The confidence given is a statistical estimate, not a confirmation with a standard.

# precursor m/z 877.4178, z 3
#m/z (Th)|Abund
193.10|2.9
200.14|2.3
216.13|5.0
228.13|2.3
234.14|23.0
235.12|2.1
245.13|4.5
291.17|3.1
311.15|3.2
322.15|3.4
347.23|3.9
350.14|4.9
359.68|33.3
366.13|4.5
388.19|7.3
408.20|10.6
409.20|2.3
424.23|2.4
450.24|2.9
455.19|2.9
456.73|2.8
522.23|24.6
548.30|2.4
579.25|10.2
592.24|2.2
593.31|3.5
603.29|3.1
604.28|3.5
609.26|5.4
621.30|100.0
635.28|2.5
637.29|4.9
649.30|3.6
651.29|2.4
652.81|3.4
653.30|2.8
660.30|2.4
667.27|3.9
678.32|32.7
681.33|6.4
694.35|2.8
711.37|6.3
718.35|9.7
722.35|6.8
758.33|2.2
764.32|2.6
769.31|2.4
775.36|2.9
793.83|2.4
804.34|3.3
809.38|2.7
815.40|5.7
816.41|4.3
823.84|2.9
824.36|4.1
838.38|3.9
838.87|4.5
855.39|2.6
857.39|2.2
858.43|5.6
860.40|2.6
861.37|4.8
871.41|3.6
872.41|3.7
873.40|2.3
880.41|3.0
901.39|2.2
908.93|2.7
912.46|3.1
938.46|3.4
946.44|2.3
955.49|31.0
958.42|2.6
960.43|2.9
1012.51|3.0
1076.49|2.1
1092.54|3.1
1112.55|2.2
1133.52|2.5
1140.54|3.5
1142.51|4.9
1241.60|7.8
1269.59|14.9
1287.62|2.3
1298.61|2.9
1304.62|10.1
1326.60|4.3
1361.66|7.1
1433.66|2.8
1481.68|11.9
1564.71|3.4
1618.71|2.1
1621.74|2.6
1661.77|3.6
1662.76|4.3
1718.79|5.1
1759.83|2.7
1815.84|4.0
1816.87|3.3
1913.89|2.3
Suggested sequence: RSYDVPPPPMEPDH[Carbamidomethyl]PFYSNISK, probability 60%; or RSYDVPPPPMEPD[Carbamidomethyl]HPFYSNISK, probability 10%
The peaks do not settle the modification site.
Assigned peaks, assuming the first:
| m/z | ion |
|---|---|
| 200.14 | internal NI-CO |
| 216.13 | y2-H2O |
| 228.13 | internal NI |
| 234.14 | y2 |
| 245.13 | internal PF |
| 311.15 | b5^2 |
| 347.23 | y3 |
| 359.68 | b6^2 |
| 366.13 | internal SYD |
| 408.20 | b7^2 |
| 455.19 | internal PPME |
| 456.73 | b8^2 |
| 522.23 | b4 |
| 548.30 | y5 |
| 603.29 | b5-H2O |
| 604.28 | b5-NH3 |
| 609.26 | internal PFYSN |
| 621.30 | b5 |
| 649.30 | internal PPPPME |
| 651.29 | internal PDH[Carbamidomethyl]PF |
| 667.27 | internal PPMEPD |
| 681.33 | y11^2 |
| 694.35 | y6-NH3 |
| 711.37 | y6 |
| 718.35 | b6 |
| 722.35 | internal PFYSNI |
| 815.40 | b7 |
| 838.38 | b14^2 |
| 838.87 | b14^2 isotope |
| 858.43 | y7 |
| 871.41 | precursor-H2O^3 |
| 912.46 | b8 |
| 938.46 | y8-NH3 |
| 955.49 | y8 |
| 960.43 | b16^2 |
| 1076.49 | b18-H2O^2 |
| 1112.55 | a10 |
| 1133.52 | b19-H2O^2 |
| 1140.54 | b10 |
| 1142.51 | b19^2 |
| 1241.60 | a11 |
| 1269.59 | b11 |
| 1361.66 | y11 |
| 1481.68 | b13 |
| 1621.74 | y13 |
| 1718.79 | y14 |
| 1815.84 | y15 |

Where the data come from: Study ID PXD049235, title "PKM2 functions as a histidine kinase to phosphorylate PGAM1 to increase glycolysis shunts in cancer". Derived from Homo sapiens. Recorded for this sample: strain: A549; material: cells; extract: PGAM1 immunoprecipitate, in-gel digest. Enzyme: trypsin. MS2 spectra: HCD, acquired on Q Exactive HF.